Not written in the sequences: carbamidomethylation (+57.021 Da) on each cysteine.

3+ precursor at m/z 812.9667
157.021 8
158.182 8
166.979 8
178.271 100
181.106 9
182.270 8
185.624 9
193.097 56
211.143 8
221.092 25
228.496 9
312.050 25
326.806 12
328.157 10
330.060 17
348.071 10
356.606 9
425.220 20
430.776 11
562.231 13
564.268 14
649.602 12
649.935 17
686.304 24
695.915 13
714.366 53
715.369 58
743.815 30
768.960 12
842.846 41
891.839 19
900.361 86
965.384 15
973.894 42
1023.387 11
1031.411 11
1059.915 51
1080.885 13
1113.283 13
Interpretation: no peptide assigned

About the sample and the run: The study's record names Saccharomyces cerevisiae and Homo sapiens. Recorded for this sample: extract: phosphopeptides (Fe(III)-IMAC enrichment). The measurements were made on Orbitrap Fusion Lumos.